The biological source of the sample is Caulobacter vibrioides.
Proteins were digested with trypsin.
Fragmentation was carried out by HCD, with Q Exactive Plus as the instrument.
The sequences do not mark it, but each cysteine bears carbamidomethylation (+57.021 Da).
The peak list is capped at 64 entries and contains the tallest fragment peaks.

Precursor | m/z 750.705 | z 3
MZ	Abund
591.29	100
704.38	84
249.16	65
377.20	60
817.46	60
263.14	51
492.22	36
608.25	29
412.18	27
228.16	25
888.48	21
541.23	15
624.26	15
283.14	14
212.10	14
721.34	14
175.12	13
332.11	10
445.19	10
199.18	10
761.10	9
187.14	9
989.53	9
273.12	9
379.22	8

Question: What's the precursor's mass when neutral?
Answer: Multiplying (m/z − 1.00728) by 3 gives a neutral mass of 2249.093 Da.

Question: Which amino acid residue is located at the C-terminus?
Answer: Arginine, written R.

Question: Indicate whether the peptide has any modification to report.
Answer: None to report.

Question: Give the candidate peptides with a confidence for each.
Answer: YIDDTLPNAEETALLVDMAR - near certain, 99%

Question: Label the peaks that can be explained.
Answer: y1 at 175.12 | internal-PN at 212.10 | a2 at 249.16 | internal-PNA at 283.14 | internal-DDT at 332.11 | y3 at 377.20 | internal-PNAE at 412.18 | internal-IDDT at 445.19 | y4 at 492.22 | internal-PNAEE at 541.23 | y5 at 591.29 | b5 at 608.25 | y6 at 704.38 | b6 at 721.34 | y7 at 817.46 | y8 at 888.48 | y9 at 989.53

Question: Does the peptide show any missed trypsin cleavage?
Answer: Zero.

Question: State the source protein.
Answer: Soluble lytic murein transglycosylase SdpA (sdpA, A0A0H3C7P1), residues 467 to 486.